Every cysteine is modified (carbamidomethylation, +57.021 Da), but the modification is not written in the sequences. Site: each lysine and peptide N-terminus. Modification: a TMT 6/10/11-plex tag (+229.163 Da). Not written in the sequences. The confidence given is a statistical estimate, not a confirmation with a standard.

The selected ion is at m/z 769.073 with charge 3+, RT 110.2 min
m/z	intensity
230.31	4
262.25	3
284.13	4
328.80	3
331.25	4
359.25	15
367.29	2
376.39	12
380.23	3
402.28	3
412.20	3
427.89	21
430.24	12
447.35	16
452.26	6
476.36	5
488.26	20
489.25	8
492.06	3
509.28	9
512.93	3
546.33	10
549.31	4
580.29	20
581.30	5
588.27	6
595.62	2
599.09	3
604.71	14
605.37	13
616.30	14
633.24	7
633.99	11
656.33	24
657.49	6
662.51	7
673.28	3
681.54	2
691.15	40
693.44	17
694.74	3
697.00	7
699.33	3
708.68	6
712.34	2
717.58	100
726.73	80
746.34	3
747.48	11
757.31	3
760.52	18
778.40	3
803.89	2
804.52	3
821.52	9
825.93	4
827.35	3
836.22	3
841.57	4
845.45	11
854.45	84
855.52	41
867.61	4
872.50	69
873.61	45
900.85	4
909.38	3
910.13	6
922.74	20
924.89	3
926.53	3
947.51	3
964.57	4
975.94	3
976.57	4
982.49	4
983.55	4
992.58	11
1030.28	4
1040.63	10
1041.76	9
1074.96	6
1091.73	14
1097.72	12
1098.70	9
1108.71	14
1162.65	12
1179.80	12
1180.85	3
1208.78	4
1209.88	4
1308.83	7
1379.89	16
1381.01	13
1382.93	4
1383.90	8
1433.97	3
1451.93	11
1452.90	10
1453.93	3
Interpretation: FVEGPLPAGPEGAPTPAPESR (0.99)
Mods: only the fixed ones; Matched intensity: 56%; From protein: U3 small nucleolar RNA-associated protein 12 (PAPYR_6107, A0ABQ8UIC0); Location: 322-342; Species: Paratrimastix pyriformis
Annotation: y(2) 262.25, y(4) 488.26, y(6) 656.33, y(7) 757.31, y(8) 854.45, y(8)²⁺ 427.89, y(10) 982.49, y(12)²⁺ 604.71, y(13)²⁺ 633.24, y(15)²⁺ 717.58, b(2) 476.36, b(3) 605.37, b(6) 872.50, b(8) 1040.63, b(9) 1097.72, b(12)²⁺ 691.15, b(13) 1451.93, b(13)²⁺ 726.73, y(4) isotope 489.25, y(6) isotope 657.49, y(8) isotope 855.52, b(6) isotope 873.61, b(9) isotope 1098.70, b(13) isotope 1452.90

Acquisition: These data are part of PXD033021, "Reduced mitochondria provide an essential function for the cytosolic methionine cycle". In terms of species, the sample is from Paratrimastix pyriformis. Recorded for this sample: material: cells; tmt channels: differential centrifugation subcellular fractions (LOPIT). enzyme=trypsin. How were the spectra acquired? On Orbitrap Fusion, using CID. Low-resolution MS/MS; allow 0.5 m/z on fragment masses.